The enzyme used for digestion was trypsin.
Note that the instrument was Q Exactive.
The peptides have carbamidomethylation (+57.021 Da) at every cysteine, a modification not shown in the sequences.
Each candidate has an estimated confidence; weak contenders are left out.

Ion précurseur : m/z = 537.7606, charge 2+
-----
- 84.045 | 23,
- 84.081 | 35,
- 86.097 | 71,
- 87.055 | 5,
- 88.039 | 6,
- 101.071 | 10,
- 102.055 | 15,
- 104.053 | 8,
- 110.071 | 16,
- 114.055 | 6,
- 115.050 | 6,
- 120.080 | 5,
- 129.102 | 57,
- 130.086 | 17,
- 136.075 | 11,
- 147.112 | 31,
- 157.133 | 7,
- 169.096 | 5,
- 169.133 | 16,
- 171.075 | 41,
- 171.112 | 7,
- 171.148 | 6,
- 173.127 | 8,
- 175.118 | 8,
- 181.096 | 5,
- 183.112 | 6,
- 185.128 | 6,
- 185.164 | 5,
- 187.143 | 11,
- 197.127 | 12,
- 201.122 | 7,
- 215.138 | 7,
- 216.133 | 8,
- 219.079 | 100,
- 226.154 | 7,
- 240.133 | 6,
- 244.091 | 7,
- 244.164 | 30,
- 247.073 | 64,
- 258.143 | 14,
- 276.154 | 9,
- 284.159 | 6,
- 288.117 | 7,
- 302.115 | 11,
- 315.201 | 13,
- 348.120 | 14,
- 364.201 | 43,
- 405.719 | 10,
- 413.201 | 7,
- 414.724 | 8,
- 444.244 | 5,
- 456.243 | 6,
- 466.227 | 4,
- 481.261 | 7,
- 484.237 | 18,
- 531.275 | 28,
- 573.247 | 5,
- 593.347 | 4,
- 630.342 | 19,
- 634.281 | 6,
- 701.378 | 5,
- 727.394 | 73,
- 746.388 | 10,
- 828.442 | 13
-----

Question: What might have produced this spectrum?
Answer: DMTPVSEAPK 0.99

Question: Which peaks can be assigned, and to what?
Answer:
84.05 imm(E-H2O)
84.08 imm(K-NH3)
88.04 a1
102.06 imm(E)
104.05 imm(M)
129.10 y1-H2O
130.09 y1-NH3
147.11 y1
169.10 internal AP
169.13 internal PV-CO
197.13 internal PV
219.08 a2
226.15 y2-H2O
244.16 y2
247.07 b2
284.16 internal PVS
288.12 internal SEA
315.20 y3
348.12 b3
364.20 y7++
405.72 y8-H2O++
413.20 internal PVSE
414.72 y8++
444.24 y4
484.24 internal PVSEA
531.28 y5
630.34 y6
727.39 y7
828.44 y8

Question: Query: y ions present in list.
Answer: y1, y2, y3, y4, y5, y6, y7 and y8.

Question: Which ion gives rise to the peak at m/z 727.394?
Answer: The ion y7 accounts for m/z 727.394: the last 7 residues (PVSEAPK), charge 1+.